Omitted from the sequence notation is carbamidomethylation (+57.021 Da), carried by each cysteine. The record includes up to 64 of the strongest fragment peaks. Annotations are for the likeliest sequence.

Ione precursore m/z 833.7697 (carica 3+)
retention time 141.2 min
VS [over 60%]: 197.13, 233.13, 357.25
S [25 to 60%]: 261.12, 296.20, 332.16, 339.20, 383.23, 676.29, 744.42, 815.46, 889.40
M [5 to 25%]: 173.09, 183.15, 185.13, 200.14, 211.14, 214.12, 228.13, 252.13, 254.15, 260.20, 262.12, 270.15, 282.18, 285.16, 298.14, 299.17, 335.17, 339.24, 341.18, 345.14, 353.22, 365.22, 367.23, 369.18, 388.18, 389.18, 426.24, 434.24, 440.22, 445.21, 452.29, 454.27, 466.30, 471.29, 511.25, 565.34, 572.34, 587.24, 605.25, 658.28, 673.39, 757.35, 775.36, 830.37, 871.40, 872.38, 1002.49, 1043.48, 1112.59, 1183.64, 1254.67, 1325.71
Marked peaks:
y3	357.25
int(PYA)	332.16
y8	815.46
y7	744.42
b3	270.15
y4	471.29
y13	1254.67
int(AAA)	214.12
int(AGTD)	345.14
int(ATTN)	388.18
y11	1112.59
y14	1325.71
y6	673.39
b2	173.09
y5	572.34
y12	1183.64
int(NIA)	299.17
b3-H2O	252.13
int(TNPL)	426.24
y4-NH3	454.27
y3-H2O	339.24
y2	260.20
b11-H2O	1043.48
b9-H2O	830.37
int(PYAG)	389.18
int(AVN)	285.16
int(AN(-17.03)SL)	369.18
int(N(-17.03)SL)	298.14
Candidate: ATPYAGTDAVNIAAAN(-17.03)SLAATTNPLK - 70%

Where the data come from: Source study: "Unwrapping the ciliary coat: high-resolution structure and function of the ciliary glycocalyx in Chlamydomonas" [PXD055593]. Organism: Chlamydomonas reinhardtii. Isolated cilia lysed in Tris/SDS buffer with sonication, 60 µg protein digested with trypsin and desalted; nano-LC on a 50 cm C18 column, Q Exactive HF, in-source collision-induced dissociation MS/MS for N-glycopeptide identification. Experimental condition: strain: M32; genotype: wild type; material: isolated cilia. Digestion protease: trypsin. How were the spectra acquired? On Q Exactive HF, using HCD.